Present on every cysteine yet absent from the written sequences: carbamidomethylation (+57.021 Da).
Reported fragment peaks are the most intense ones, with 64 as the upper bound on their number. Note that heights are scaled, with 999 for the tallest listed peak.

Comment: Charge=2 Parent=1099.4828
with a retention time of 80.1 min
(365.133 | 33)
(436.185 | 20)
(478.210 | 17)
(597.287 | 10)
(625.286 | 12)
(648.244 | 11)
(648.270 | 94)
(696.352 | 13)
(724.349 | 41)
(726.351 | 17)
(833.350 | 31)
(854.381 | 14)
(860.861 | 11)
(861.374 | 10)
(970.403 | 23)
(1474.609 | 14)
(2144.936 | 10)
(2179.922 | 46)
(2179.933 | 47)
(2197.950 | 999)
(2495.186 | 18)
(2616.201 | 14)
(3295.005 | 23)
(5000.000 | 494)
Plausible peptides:
* GCFIFVMMLEHGQPDECK: 0.90
Chemical formula: C95H144N24O28S4
Theoretical neutral mass: 2196.9465 Da
Share of listed intensity explained: 65%
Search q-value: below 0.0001
Measured neutral mass: 2196.951 Da
Residues whose order the peaks leave open: G1-F3, M7-E10, G12-Q13, P14-D15, E16-K18
Assignments: 2197.950: prec | 648.270: y5 | 724.349: b6 | 365.133: b3 | 833.350: y7 | 970.403: y8 | 436.185: y3 | 478.210: b4 | 1474.609: y12 | 696.352: a6 | 625.286: b5 | 597.287: a5

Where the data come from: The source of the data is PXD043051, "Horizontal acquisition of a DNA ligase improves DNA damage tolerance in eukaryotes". Species sampled: Adineta vaga. The protease used was trypsin. Run on timsTOF Pro.